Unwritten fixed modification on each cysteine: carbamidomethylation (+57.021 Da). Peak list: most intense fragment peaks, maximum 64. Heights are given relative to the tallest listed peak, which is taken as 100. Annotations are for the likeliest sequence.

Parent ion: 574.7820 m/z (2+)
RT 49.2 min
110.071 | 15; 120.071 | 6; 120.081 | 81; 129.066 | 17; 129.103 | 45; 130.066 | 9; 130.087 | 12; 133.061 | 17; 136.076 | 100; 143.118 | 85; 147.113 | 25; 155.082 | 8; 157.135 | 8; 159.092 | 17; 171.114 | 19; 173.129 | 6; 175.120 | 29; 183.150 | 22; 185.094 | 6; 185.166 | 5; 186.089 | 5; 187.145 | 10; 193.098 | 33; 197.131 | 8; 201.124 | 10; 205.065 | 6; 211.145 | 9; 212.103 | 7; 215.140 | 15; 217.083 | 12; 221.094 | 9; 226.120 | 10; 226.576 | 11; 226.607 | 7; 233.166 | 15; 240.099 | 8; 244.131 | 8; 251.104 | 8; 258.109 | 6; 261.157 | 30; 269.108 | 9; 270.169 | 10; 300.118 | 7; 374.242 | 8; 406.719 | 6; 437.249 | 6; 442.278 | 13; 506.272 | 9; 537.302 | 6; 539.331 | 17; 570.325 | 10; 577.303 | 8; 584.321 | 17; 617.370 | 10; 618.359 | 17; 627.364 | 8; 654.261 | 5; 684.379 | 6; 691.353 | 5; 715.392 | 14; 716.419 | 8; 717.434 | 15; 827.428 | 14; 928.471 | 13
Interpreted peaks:
175.12  y1
437.25  y3
584.32  y4
827.43  y6
928.47  y7
221.09  b2
193.10  a2
120.08  imm. F
136.08  imm. Y
159.09  imm. W
Candidate: GYTGWFVYR
ID confidence: moderate

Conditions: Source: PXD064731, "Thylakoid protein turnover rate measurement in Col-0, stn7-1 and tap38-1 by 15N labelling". The biological material was derived from Arabidopsis thaliana. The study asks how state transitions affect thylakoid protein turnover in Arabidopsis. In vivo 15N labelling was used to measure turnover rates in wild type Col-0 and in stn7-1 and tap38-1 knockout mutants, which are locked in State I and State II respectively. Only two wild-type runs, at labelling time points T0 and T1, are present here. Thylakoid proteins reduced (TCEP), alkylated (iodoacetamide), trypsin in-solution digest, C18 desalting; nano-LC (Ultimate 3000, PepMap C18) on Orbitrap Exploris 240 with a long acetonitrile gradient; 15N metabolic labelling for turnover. The sample: strain: Col-0; genotype: wild type; treatment: 15N metabolic labelling. Cleaved with trypsin. Fragment spectra were generated by HCD and measured on Orbitrap Exploris 240.